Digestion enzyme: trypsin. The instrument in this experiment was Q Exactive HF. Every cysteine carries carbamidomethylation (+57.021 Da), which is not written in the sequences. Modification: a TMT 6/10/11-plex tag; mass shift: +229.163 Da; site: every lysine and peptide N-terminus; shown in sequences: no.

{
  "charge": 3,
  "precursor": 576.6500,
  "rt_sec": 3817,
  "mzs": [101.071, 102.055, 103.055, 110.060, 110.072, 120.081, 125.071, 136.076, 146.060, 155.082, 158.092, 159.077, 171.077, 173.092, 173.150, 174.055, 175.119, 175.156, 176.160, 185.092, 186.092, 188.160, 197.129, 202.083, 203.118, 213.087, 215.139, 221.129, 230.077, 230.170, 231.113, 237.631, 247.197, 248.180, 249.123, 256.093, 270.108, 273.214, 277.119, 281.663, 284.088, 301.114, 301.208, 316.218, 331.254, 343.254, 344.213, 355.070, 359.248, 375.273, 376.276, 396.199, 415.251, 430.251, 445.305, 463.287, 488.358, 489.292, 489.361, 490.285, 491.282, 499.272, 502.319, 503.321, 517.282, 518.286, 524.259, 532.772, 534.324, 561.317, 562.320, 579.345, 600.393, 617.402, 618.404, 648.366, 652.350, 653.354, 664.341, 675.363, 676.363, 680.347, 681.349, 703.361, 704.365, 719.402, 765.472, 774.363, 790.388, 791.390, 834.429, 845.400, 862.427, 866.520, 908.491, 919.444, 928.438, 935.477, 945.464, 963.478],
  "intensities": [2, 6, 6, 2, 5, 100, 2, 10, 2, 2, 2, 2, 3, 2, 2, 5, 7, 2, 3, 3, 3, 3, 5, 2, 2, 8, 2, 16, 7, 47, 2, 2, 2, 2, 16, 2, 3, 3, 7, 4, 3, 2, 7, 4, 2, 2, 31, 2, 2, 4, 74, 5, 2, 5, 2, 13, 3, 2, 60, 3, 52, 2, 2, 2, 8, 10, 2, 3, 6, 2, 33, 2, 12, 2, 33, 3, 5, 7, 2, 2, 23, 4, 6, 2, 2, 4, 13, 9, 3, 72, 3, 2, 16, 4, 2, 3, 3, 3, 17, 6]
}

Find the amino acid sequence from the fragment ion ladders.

The 3+ precursor ion, m/z 576.6500, has neutral mass 1726.928 Da.

Here is the y series, read from the C-terminus and starting from water plus a proton (19.018):
y1 376.276: +357.258 = K(+229.16)
y2 489.361: +113.085 = L/I
y3 618.404: +129.043 = E
y4 765.472: +147.068 = F
y5 866.520: +101.048 = T
Difference between MH+ and the last y ion: 861.42 = a gap, not read here

b fragments, read from the N-terminus, starting with one proton (1.007):
b1 344.213: +343.206 = N with the terminal +229.16
b2 491.282: +147.069 = F
b3 562.320: +71.038 = A
b4 676.363: +114.043 = N
b5 791.390: +115.027 = D
b6 862.427: +71.037 = A
b7 963.478: +101.051 = T

For the matched peptide, NFANDATFEIK, the calculated mass is 1726.930 Da. Telling L from I takes more than these masses.

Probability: 99%
Marked peaks:
102.055 → Imm-E
120.081 → Imm-F
155.082 → internal AT-H2O
173.092 → internal AT
202.083 → internal ND-CO
221.129 → internal TF-CO
230.077 → internal ND
230.170 → whole tag
231.113 → internal TF-H2O
249.123 → internal TF
277.119 → internal FE
301.114 → internal AND
316.218 → a1
344.213 → b1
359.248 → y1-NH3
376.276 → y1
463.287 → a2
489.361 → y2
491.282 → b2
518.286 → y7-NH3^2+
534.324 → a3
562.320 → b3
600.393 → y3-H2O
618.404 → y3
648.366 → a4
676.363 → b4
765.472 → y4
774.363 → b5-NH3
791.390 → b5
834.429 → a6
845.400 → b6-NH3
862.427 → b6
866.520 → y5
935.477 → a7
945.464 → b7-H2O
963.478 → b7